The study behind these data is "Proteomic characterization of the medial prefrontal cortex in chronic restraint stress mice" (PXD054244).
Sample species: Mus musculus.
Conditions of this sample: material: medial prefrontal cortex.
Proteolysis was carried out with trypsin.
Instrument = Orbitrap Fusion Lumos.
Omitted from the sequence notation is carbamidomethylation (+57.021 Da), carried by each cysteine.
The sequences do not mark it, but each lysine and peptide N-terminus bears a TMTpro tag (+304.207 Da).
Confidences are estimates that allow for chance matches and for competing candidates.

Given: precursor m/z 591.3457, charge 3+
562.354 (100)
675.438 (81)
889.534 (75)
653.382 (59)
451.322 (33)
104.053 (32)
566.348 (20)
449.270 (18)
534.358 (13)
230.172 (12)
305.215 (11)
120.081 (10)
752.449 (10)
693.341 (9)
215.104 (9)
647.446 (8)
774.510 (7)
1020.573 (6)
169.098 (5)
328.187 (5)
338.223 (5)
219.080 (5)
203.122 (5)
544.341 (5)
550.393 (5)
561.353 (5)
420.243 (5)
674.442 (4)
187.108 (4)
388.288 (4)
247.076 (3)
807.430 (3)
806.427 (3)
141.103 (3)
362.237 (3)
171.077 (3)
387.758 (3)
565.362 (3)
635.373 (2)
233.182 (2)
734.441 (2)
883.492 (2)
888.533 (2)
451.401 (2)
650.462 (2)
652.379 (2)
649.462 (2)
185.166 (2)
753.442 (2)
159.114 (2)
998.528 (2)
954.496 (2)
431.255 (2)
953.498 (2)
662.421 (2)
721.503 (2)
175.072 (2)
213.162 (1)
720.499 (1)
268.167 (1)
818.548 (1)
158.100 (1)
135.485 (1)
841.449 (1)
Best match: GSLIVDMVSDK (near certain, 99%)
Modified residues: only the fixed ones | Chemical formula: C65[13C]14H136N14[15N]4O24S | Cleavages seen: 10 of 10 | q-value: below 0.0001 | From protein: Glutamate receptor ionotropic, NMDA 2A (Grin2a, P35436) | Protein's organism: Mus musculus | Observed mass: 1771.015 Da | Residues the ladder does not order: none
Explained peaks:
104.053 → immonium M
159.114 → int. VS-CO
169.098 → int. VS-H2O
185.166 → int. IV-CO
187.108 → int. VS
213.162 → int. IV
215.104 → int. VD
219.080 → int. DM-CO
247.076 → int. DM
305.215 → intact tag
328.187 → int. IVD
362.237 → b1+
431.255 → b2-H2O+
449.270 → b2+
451.322 → y1+
534.358 → a3+
544.341 → b3-H2O+
562.354 → b3+
566.348 → y2+
635.373 → y3-H2O+
647.446 → a4+
653.382 → y3+
675.438 → b4+
734.441 → y4-H2O+
752.449 → y4+
774.510 → b5+
883.492 → y5+
889.534 → b6+
998.528 → y6+
1020.573 → b7+